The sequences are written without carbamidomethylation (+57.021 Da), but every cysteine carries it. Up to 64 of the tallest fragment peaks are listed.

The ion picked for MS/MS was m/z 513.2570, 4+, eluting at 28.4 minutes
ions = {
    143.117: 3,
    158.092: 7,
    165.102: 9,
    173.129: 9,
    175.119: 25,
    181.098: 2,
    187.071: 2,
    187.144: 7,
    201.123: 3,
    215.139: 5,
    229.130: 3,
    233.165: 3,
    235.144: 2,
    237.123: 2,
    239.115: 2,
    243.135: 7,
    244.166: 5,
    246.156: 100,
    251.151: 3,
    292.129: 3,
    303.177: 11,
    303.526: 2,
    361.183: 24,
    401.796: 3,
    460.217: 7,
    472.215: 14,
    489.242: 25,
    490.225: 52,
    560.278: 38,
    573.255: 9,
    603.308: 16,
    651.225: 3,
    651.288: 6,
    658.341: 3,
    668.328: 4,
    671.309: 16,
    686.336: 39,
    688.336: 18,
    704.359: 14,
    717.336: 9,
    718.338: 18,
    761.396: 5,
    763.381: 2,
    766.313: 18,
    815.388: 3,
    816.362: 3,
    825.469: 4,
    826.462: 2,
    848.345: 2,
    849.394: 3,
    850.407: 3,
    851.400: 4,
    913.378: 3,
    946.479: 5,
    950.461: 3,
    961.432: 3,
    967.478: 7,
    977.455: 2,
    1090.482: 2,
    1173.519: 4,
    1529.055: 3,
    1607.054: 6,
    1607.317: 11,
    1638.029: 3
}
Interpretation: KKVEEDTHHLETLEDAR (confidence 90%)
Monoisotopic mass: 2049.0127 Da
Mass error: -6.7 ppm
Share of listed intensity explained: 54%
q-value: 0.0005
Measured neutral mass: 2048.999 Da
Order taken from the database: K1-H8, L10-E11
Matched peaks:
158.092  y1-NH3
175.119  y1
181.098  y3^2
187.071  internal DA
187.144  internal TL-CO
215.139  internal TL
229.130  y2-NH3
239.115  internal TH
243.135  internal LE
246.156  y2
251.151  internal HL
361.183  y3
472.215  y4-H2O
490.225  y4
603.308  y5
686.336  y6-H2O
704.359  y6
815.388  y7-H2O
816.362  y7-NH3
946.479  y8
950.461  b8-NH3
967.478  b8
Another precursor seems to contribute: KDAEELYQAGEQR (3+), giving y2 303.177, y4 489.242, y5 560.278, b5 573.255, y6 688.336, b7 849.394, y7 851.400, b8 977.455

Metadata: The sample comes from Schistosoma mansoni. The sample: material: esophageal fragment; time: adult, 45 days after mouse infection. Proteolysis: trypsin.